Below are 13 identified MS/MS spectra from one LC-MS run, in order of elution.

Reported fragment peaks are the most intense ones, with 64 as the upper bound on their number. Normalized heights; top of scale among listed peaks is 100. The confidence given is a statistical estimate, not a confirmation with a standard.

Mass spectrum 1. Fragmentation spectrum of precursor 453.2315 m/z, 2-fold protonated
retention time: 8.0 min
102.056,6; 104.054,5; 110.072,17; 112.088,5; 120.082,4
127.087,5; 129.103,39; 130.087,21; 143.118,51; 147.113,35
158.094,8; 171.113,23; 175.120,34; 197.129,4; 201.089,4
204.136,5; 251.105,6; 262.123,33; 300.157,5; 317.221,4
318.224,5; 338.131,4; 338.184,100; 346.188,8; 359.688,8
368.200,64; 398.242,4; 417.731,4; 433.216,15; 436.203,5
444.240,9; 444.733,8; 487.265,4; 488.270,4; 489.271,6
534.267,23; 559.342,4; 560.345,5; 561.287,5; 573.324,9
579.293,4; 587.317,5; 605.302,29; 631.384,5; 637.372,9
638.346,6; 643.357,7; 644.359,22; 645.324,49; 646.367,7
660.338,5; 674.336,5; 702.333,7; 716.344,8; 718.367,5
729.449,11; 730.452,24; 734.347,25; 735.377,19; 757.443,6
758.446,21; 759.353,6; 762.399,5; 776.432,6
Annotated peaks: 143.118 (a2) | 175.120 (y1) | 605.302 (y6) | 734.347 (y7) | 534.267 (y5) | 171.113 (b2) | 433.216 (y4) | 346.188 (y3) | 158.094 (y1-NH3) | 102.056 (immonium E) | 300.157 (b3) | 112.088 (immonium R-NH3)
Peptide call: GLEATSGNR as its M+1 isotope - 0.90

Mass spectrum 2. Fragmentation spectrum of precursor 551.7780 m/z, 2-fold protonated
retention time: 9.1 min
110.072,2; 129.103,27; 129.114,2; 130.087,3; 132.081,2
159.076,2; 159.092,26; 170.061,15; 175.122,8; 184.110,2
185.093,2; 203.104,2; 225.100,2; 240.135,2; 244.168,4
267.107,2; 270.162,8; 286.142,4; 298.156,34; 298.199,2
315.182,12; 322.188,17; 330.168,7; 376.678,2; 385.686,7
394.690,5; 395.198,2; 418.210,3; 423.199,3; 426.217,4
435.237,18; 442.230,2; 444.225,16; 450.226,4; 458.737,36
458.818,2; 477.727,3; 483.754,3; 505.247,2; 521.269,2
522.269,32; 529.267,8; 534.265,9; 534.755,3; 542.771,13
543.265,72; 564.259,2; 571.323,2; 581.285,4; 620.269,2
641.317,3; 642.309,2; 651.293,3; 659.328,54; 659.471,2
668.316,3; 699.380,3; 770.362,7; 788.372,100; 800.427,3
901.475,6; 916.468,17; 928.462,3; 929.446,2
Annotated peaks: 788.372 (y6) | 543.265 (precursor-NH3++) | 659.328 (y5) | 458.737 (y7++) | 298.156 (b2-NH3) | 522.269 (y4) | 159.092 (immonium W) | 435.237 (y3) | 916.468 (y7) | 444.225 (b3) | 542.771 (precursor-H2O++) | 315.182 (b2) | 175.122 (y1) | 770.362 (y6-H2O) | 330.168 (y5++) | 385.686 (y6-H2O++) | 394.690 (y6++) | 450.226 (y7-NH3++) | 581.285 (b4) | 426.217 (b3-H2O) | 418.210 (y3-NH3) | 668.316 (b5) | 641.317 (y5-H2O) | 651.293 (b5-NH3) | 185.093 (int. SP) | 110.072 (immonium H) | 225.100 (int. HS) | 129.114 (immonium R) | 564.259 (b4-NH3) | 505.247 (y4-NH3)
Peptide call: WKEHSPYR - 0.99

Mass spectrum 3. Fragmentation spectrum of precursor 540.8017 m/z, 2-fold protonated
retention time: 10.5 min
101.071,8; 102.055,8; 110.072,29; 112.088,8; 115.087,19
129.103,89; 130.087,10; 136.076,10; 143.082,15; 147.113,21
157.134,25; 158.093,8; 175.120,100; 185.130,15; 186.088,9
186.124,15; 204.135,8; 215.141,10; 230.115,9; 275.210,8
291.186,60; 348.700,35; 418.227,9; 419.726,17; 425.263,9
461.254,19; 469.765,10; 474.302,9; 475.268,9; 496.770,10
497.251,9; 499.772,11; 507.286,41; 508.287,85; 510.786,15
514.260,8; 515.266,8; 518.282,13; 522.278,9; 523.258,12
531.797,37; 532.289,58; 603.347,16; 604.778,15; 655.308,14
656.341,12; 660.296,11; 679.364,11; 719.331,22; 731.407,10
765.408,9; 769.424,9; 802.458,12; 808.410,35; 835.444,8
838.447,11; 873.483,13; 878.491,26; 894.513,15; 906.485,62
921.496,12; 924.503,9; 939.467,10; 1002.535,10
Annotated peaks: 175.120 (y1) | 906.485 (b8) | 291.186 (y4++) | 532.289 (precursor-NH3++) | 531.797 (precursor-H2O++) | 808.410 (y6-NH3) | 348.700 (y5++) | 110.072 (immonium H) | 878.491 (a8) | 157.134 (int. AI-CO) | 461.254 (y7-NH3++) | 115.087 (a2) | 143.082 (b2) | 185.130 (int. AI) | 656.341 (b6) | 921.496 (y7-NH3) | 679.364 (y5-NH3) | 469.765 (y7++) | 496.770 (y8-NH3++) | 425.263 (y3) | 769.424 (b7) | 522.278 (int. DRLH) | 102.055 (immonium E) | 158.093 (y1-NH3) | 112.088 (immonium R-NH3)
Peptide call: AAIEDRLHR - 0.99

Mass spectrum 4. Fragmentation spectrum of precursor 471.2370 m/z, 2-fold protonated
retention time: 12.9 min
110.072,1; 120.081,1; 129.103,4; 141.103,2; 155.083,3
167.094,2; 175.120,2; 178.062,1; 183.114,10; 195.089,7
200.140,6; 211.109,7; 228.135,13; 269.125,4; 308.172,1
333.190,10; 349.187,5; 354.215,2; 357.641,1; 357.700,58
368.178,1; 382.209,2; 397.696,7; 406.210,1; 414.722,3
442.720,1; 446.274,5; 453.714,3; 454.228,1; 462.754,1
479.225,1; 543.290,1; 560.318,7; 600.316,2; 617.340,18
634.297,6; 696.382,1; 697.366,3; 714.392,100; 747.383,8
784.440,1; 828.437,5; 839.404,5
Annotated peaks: 747.383 (y6) | 195.089 (b2) | 634.297 (y5) | 175.120 (y1) | 167.094 (a2) | 110.072 (immonium H) | 308.172 (b3) | 442.720 (y7++)
Peptide call: GHLGESWR - 0.90
Further peaks fit a co-eluting peptide: INPGNIGTR [z=2] - 228.135 (b2) | 333.190 (y3) | 382.209 (b4) | 446.274 (y4) | 560.318 (y5) | 617.340 (y6) | 714.392 (y7) | 828.437 (y8)

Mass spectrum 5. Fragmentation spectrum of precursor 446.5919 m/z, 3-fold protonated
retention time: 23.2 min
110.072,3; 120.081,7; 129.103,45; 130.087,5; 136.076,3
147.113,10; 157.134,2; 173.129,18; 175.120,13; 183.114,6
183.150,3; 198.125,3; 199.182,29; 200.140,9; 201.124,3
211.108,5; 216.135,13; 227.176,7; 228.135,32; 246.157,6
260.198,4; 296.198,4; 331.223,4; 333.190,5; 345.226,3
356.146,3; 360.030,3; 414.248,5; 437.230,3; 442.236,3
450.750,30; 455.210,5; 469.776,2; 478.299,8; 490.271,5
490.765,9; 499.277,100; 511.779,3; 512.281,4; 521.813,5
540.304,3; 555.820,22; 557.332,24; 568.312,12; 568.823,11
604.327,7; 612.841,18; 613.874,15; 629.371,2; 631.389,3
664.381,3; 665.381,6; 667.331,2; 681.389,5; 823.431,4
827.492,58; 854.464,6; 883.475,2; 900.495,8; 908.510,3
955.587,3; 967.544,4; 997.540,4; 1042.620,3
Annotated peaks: 499.277 (y8++) | 228.135 (b2) | 450.750 (y7++) | 555.820 (y9++) | 612.841 (y10++) | 175.120 (y1) | 490.765 (y8-NH3++) | 200.140 (a2) | 900.495 (y7) | 604.327 (y10-NH3++) | 333.190 (y8+++) | 490.271 (y8-H2O++) | 211.108 (b2-NH3) | 997.540 (y8) | 331.223 (y2) | 442.236 (y7-NH3++) | 631.389 (b6-NH3) | 667.331 (int. PPLTEE) | 883.475 (y7-NH3)
Peptide call: INIPPLTEERR - 0.99
Further peaks fit a co-eluting peptide: LLASKPEEVLLK [z=3] - 147.113 (y1) | 227.176 (b2) | 260.198 (y2) | 827.492 (y7) | 955.587 (y8) | 967.544 (b9) | 1042.620 (y9)

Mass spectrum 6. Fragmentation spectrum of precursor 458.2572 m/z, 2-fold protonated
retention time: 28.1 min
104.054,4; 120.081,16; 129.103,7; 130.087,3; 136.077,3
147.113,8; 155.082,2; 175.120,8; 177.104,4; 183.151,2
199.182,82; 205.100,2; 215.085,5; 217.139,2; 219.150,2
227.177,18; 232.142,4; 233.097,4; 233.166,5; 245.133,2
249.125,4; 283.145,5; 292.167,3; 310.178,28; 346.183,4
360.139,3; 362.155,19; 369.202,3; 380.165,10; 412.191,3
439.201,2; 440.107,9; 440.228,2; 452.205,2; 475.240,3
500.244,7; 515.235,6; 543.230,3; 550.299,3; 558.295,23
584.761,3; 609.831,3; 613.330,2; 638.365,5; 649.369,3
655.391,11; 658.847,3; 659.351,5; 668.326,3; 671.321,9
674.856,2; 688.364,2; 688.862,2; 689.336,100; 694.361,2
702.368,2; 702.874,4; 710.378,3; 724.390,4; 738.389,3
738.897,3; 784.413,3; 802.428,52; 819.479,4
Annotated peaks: 689.336 (y5) | 199.182 (a2) | 802.428 (y6) | 310.178 (y2) | 558.295 (y4) | 362.155 (int. MTF-H2O) | 227.177 (b2) | 120.081 (immonium F) | 380.165 (int. MTF) | 671.321 (y5-H2O) | 147.113 (y1) | 129.103 (y1-H2O) | 215.085 (int. MT-H2O) | 233.097 (int. MT) | 346.183 (int. IMT) | 104.054 (immonium M) | 249.125 (int. TF) | 292.167 (y2-H2O) | 136.077 (immonium Y) | 543.230 (int. MTFY) | 412.191 (int. TFY) | 130.087 (y1-NH3) | 784.413 (y6-H2O) | 205.100 (int. MT-CO) | 217.139 (int. IM-CO) | 245.133 (int. IM)
Peptide call: IIMTFYK - 0.95
Further peaks fit a co-eluting peptide: VLSRFDRLDVDSAVPLMGHR [z=5] - 175.120 (y1) | 369.202 (y3) | 500.244 (y4) | 613.330 (y5) | 710.378 (y6)

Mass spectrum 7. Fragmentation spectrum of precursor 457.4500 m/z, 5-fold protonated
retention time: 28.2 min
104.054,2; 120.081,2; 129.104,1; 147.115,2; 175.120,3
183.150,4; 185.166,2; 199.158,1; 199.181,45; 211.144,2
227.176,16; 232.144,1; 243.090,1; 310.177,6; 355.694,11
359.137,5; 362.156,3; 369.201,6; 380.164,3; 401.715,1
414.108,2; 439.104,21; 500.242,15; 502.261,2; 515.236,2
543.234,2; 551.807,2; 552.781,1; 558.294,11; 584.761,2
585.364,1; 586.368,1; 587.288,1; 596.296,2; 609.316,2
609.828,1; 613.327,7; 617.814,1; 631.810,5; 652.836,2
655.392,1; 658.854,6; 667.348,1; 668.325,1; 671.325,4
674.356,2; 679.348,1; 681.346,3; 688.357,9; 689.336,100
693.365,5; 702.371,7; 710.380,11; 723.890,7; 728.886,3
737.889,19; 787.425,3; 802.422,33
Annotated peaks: 737.889 (b13++) | 500.242 (y4) | 355.694 (y6++) | 710.380 (y6) | 702.371 (b12++) | 613.327 (y5) | 658.854 (b11++) | 369.201 (y3) | 693.365 (b12-H2O++) | 728.886 (b13-H2O++) | 787.425 (b14++) | 175.120 (y1) | 120.081 (immonium F) | 185.166 (a2) | 551.807 (b9++) | 104.054 (immonium M) | 596.296 (y5-NH3)
Peptide call: VLSRFDRLDVDSAVPLMGHR - 0.90

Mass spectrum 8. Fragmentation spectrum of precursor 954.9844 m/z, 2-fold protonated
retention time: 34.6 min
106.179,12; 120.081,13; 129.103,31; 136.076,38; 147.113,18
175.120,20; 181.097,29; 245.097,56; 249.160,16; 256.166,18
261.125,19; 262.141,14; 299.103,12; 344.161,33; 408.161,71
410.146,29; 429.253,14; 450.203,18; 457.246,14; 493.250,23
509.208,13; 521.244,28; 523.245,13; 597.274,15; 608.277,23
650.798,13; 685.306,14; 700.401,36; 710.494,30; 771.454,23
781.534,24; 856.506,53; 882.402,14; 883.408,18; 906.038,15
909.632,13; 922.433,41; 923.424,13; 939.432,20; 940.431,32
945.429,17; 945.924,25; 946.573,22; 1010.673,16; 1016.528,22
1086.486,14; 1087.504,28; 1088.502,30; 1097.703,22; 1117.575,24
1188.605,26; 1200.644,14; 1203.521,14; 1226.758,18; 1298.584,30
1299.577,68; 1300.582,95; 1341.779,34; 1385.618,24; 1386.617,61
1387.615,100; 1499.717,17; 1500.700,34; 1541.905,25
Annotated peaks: 136.076 (immonium Y) | 700.401 (y7) | 129.103 (y1-H2O) | 1188.605 (y12) | 1117.575 (y11) | 608.277 (b5) | 1016.528 (y10) | 147.113 (y1) | 509.208 (b4)
Peptide call: YDMVVLATGMQPSLAGQK - 0.90
Further peaks fit a co-eluting peptide: VVGLSLDESTKAPILVLR [z=2] - 175.120 (y1) | 256.166 (b3) | 710.494 (y6) | 781.534 (y7) | 909.632 (y8) | 1010.673 (y9) | 1097.703 (y10) | 1200.644 (b12) | 1226.758 (y11) | 1341.779 (y12) | 1541.905 (y14)

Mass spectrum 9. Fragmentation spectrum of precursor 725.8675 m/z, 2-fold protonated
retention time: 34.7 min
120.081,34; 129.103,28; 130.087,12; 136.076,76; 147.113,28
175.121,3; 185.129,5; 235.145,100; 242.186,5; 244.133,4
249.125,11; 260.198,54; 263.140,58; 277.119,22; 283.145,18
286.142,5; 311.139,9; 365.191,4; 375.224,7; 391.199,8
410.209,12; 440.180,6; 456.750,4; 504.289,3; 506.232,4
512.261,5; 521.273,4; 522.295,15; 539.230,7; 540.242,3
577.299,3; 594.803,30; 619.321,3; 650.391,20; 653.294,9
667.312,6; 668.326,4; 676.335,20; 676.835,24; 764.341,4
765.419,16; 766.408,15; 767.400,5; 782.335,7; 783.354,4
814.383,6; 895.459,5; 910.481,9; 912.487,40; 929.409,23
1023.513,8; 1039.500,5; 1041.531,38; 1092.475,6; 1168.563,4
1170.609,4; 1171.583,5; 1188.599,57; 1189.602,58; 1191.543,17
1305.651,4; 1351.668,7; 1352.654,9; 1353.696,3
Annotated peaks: 235.145 (a2) | 136.076 (immonium Y) | 263.140 (b2) | 1189.602 (y9 13C) | 1188.599 (y9) | 260.198 (y2) | 912.487 (y7) | 1041.531 (y8) | 120.081 (immonium F) | 594.803 (y9++) | 147.113 (y1) | 129.103 (y1-H2O) | 676.835 (y10++ 13C) | 277.119 (int. FE) | 676.335 (y10++) | 650.391 (y5) | 283.145 (int. YF-CO) | 1191.543 (b9) | 765.419 (y6) | 522.295 (y4) | 410.209 (b3) | 130.087 (y1-NH3) | 249.125 (int. FE-CO) | 311.139 (int. YF) | 391.199 (int. FDK) | 1023.513 (y8-H2O) | 1351.668 (y10) | 375.224 (y3) | 242.186 (y2-H2O) | 512.261 (y8-H2O++) | 1171.583 (y9-NH3) | 895.459 (y7-NH3) | 521.273 (y8++) | 456.750 (y7++) | 504.289 (y4-H2O)
Peptide call: VYFEFDKFDLK - 0.99

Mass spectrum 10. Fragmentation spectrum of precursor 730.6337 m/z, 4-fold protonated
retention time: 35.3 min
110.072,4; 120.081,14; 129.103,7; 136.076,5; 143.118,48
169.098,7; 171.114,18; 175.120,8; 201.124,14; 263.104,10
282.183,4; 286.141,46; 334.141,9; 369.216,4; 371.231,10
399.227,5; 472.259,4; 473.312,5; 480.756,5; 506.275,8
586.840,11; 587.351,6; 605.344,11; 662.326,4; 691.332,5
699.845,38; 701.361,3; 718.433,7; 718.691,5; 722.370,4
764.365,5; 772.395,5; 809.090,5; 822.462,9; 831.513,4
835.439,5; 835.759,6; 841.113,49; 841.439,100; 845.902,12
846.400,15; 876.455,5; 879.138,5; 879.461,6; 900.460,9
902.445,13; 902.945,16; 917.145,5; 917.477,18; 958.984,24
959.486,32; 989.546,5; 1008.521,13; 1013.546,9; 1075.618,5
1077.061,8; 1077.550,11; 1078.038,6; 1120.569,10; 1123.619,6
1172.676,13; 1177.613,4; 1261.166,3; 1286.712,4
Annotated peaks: 841.113 (y21+++) | 143.118 (a2) | 286.141 (b3) | 699.845 (y11++) | 959.486 (y15++ 13C) | 958.984 (y15++) | 171.114 (b2) | 902.945 (y14++ 13C) | 846.400 (y13++ 13C) | 201.124 (int. LS) | 1008.521 (y16++) | 902.445 (y14++) | 845.902 (y13++) | 605.344 (int. PALSHV) | 371.231 (a4) | 1120.569 (y18++) | 175.120 (y1) | 506.275 (int. PALSH) | 1077.061 (y17++) | 169.098 (int. PA) | 399.227 (b4) | 917.145 (y23+++) | 764.365 (y12++) | 691.332 (y11-NH3++) | 136.076 (immonium Y) | 480.756 (y7++) | 110.072 (immonium H) | 282.183 (int. IPA) | 369.216 (int. PALS) | 1261.166 (y21++)
Peptide call: GIDIPALSHVILYEPPEDRESYIHR - 0.99
Further peaks fit a co-eluting peptide: FDAVDPLFNPPASTFVPTKK [z=3] - 263.104 (b2) | 334.141 (b3) | 473.312 (y4) | 1075.618 (y10) | 1172.676 (y11) | 1286.712 (y12)

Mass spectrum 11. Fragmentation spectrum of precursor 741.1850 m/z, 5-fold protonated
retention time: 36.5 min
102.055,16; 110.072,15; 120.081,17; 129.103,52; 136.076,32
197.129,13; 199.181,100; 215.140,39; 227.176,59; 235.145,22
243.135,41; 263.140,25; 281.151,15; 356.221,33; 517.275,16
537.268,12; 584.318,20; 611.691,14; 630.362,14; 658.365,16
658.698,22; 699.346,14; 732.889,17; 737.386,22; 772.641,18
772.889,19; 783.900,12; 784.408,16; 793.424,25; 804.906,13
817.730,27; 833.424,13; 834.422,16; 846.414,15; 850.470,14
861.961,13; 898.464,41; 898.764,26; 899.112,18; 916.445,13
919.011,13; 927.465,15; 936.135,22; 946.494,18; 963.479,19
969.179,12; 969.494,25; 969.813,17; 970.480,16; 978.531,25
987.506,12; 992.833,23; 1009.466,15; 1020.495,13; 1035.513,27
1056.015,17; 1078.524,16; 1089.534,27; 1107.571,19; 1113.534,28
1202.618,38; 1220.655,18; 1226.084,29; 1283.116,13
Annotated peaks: 199.181 (a2) | 227.176 (b2) | 129.103 (y1-H2O) | 243.135 (int. LE) | 215.140 (int. LE-CO) | 356.221 (b3) | 136.076 (immonium Y) | 1226.084 (y21++) | 1113.534 (y19++) | 1035.513 (y27+++) | 817.730 (y21+++) | 992.833 (y26+++) | 936.135 (y24+++) | 584.318 (y5) | 120.081 (immonium F) | 1056.015 (y18++) | 834.422 (y14++) | 1078.524 (y28+++) | 102.055 (immonium E) | 784.408 (y13++ 13C) | 846.414 (y7) | 110.072 (immonium H) | 1009.466 (y8) | 927.465 (y15++) | 699.346 (y6) | 1020.495 (y17++) | 1283.116 (y22++) | 783.900 (y13++)
Peptide call: ILELEQAVIKNPQDADAWTHLGHLYFDTHQAK - 0.99

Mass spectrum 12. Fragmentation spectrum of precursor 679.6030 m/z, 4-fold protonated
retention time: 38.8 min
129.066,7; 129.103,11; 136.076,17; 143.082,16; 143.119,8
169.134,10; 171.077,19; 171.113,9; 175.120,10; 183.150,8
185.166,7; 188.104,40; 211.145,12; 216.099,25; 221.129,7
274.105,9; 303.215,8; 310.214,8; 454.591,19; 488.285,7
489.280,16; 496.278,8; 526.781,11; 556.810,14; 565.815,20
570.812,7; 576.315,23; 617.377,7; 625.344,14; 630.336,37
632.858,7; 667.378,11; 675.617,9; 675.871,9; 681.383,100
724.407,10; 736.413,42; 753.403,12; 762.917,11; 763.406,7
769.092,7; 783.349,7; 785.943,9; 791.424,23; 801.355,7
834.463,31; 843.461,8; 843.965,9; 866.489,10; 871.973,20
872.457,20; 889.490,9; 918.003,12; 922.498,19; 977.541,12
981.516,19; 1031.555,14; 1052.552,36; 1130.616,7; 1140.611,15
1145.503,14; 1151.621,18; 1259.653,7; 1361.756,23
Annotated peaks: 736.413 (y13++) | 630.336 (y11++) | 834.463 (y15-H2O++) | 871.973 (y16++) | 565.815 (y10++) | 922.498 (y17++) | 489.280 (y4) | 556.810 (y10-H2O++) | 1031.555 (y9) | 1145.503 (b12) | 175.120 (y1) | 785.943 (y14++) | 843.965 (y15++ 13C) | 274.105 (int. TGD) | 171.113 (b2) | 303.215 (y2) | 143.119 (a2) | 843.461 (y15++) | 1130.616 (y10) | 1259.653 (y11) | 783.349 (b8-H2O) | 617.377 (y5)
Peptide call: VAGVEEDTATGDVIVEVEDAVKGEKR - 0.99
Further peaks fit a co-eluting peptide: NTPVDKGGIGPVGYPLVADIQHELAR [z=4] - 216.099 (b2) | 488.285 (y4) | 625.344 (y5) | 753.403 (y6) | 866.489 (y7) | 981.516 (y8) | 1052.552 (y9) | 1151.621 (y10) | 1361.756 (y12)

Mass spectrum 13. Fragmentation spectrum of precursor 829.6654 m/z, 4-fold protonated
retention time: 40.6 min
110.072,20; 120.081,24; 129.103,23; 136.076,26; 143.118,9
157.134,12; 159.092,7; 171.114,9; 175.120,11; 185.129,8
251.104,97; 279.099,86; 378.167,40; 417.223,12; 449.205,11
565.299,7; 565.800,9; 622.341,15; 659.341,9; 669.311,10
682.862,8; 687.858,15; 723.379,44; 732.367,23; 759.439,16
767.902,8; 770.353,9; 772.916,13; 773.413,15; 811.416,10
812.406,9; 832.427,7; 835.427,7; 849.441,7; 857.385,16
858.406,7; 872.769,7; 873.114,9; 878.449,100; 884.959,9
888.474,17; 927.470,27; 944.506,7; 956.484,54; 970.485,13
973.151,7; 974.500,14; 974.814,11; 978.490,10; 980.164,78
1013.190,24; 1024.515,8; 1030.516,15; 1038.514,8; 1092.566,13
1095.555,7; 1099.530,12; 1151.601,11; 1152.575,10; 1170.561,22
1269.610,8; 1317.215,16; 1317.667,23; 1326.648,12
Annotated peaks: 878.449 (y24+++) | 251.104 (a2) | 279.099 (b2) | 980.164 (y27+++) | 956.484 (y26+++) | 378.167 (b3) | 927.470 (y25+++) | 136.076 (immonium Y) | 120.081 (immonium F) | 1013.190 (y28+++) | 732.367 (y13++) | 1170.561 (y10) | 110.072 (immonium H) | 857.385 (y7) | 970.485 (y8) | 1099.530 (y9) | 417.223 (y3) | 157.134 (int. AI-CO) | 1326.648 (y12) | 175.120 (y1) | 449.205 (b4) | 1151.601 (y21++) | 669.311 (y5) | 143.118 (int. VA-CO) | 171.114 (int. VA) | 770.353 (y6) | 1269.610 (b12) | 185.129 (int. AI) | 849.441 (b24+++)
Peptide call: DYVASFPYAAIARDQLAHGVAELSTHDNQR - 0.99

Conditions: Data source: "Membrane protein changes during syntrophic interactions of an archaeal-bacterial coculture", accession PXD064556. Organisms in this study: Nitratidesulfovibrio vulgaris str. Hildenborough and Methanococcus maripaludis S2. Conditions of this sample: material: whole cells; medium: CCMA medium, anaerobic, 37 °C; time: stationary phase. Proteins were proteolysed with trypsin. Fragmentation was carried out by HCD, with Orbitrap Exploris 480 as the instrument.